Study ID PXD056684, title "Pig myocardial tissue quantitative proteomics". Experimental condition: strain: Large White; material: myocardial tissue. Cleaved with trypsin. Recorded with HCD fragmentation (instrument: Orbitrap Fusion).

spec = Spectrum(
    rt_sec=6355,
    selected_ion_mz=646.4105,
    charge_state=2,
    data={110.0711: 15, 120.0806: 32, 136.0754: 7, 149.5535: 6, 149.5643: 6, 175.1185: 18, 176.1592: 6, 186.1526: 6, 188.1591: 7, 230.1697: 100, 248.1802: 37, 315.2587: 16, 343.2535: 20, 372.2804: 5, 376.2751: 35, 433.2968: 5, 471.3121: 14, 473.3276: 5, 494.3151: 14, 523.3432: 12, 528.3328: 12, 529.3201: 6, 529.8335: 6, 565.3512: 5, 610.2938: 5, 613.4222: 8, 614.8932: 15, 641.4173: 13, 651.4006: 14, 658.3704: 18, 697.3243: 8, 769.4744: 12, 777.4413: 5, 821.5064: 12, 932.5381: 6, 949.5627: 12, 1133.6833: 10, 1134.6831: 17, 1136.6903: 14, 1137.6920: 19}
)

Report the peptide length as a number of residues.
Length: 7 residues.

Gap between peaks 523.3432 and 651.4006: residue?
A gap of 128.0574 fits glutamine (Q), residue mass 128.0586.

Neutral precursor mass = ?
1290.806 Da, found by subtracting 1.00728 from the m/z and multiplying the difference by 2.

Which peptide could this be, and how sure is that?
(tmt)-LQGIQFK(tmt)
Confidence: 0.99
Alternatives: none

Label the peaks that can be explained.
230.1697,cleaved tag
376.2751,y(1)
120.0806,immonium F
343.2535,b(1)
315.2587,a(1)
651.4006,y(3)
471.3121,b(2)
641.4173,b(4)
523.3432,y(2)
821.5064,y(5)
769.4744,b(5)
528.3328,b(3)
949.5627,y(6)
613.4222,a(4)
932.5381,y(6)-NH3

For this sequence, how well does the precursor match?
The theoretical m/z is 646.4106, which gives an error of -0.1 ppm.

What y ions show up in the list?
y1, y2, y3, y5 and y6.

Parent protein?
Short-chain specific acyl-CoA dehydrogenase, mitochondrial (ACADS, P79273), residues 307 to 313 (not unique: other genes encoding it, 6).